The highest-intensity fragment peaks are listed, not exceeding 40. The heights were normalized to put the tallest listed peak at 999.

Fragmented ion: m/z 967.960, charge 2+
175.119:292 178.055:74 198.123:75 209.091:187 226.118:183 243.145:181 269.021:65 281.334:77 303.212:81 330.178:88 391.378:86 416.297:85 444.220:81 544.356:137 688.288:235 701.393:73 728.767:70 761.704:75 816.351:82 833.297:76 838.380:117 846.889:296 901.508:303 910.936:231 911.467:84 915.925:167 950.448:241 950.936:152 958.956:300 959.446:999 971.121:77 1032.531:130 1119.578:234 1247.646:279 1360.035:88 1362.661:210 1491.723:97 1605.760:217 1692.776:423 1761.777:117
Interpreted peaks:
* 175.119 = y1
* 226.118 = b2-NH3
* 243.145 = b2
* 303.212 = y2
* 330.178 = b3
* 416.297 = y3
* 444.220 = b4
* 544.356 = y4
* 688.288 = b6
* 816.351 = b7
* 838.380 = y14-NH3^2
* 846.889 = y14^2
* 901.508 = y7
* 910.936 = y15^2
* 958.956 = precursor-H2O^2
* 959.446 = precursor-NH3^2
* 1032.531 = y8
* 1119.578 = y9
* 1247.646 = y10
* 1362.661 = y11
* 1491.723 = y12
* 1605.760 = y13
* 1692.776 = y14
What it could be:
1) NKSNEDQSMGNWQIKR, probability 99%
Modified residues: none; Chemical formula: C79H127N27O28S; Theoretical neutral mass: 1933.9065 Da; Share of listed intensity explained: 75%; Cleavages seen: 13 of 15; From protein: Prelamin-A/C (LMNA, P02545); Neutral mass: 1933.905 Da

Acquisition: The study covers Homo sapiens and Mus musculus. Proteolysis: trypsin. Instrument used: Q Exactive.